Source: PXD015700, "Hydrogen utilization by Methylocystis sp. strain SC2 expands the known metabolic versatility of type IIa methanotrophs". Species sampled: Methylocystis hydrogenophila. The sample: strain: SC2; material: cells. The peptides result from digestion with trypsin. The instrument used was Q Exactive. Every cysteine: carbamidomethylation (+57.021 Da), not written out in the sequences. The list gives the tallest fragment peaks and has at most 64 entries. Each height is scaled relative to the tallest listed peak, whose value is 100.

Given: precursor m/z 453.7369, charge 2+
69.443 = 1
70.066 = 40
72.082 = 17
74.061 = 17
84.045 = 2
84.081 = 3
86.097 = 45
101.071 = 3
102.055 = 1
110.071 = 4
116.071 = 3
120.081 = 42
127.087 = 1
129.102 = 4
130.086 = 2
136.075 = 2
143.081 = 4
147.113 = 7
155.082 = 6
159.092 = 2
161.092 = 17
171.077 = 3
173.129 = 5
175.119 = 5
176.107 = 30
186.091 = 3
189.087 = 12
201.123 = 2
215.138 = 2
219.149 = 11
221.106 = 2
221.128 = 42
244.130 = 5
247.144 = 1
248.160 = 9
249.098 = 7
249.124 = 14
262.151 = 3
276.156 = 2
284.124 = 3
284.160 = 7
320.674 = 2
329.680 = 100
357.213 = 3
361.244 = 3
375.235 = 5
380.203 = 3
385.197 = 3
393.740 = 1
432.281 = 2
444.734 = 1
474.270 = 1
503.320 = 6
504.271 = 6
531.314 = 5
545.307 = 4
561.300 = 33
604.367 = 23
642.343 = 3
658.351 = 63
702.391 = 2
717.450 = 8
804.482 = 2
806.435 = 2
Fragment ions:
175.119 y1
262.151 y2
375.235 y3
561.300 y5
658.351 y6
329.680 y6^2
380.203 y7^2
249.124 b2
244.130 y4-NH3^2
320.674 y6-H2O^2
221.128 a2
444.734 prec-H2O^2
127.087 int PG-CO
155.082 int PG
173.129 int LS-CO
201.123 int LS
284.124 int PGE
70.066 imm P
74.061 imm T
84.045 imm E-H2O
86.097 imm L/I
102.055 imm E
120.081 imm F
Best match: FTPGELSR, 99%
Mods: none
Error: -1.6 ppm
Backbone bonds with an ion: 6 of 7
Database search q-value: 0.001
Source protein: Branched-chain-amino-acid aminotransferase (ilvE, A0A3G8M6S6)
Measured neutral mass: 905.459 Da
Probably mixed in: TSLTAAITK [z=2] - y1 147.113, b2 189.087, y2 248.160, y3 361.244, y4 432.281, y5 503.320, y6 604.367, y7 717.450, y8 804.482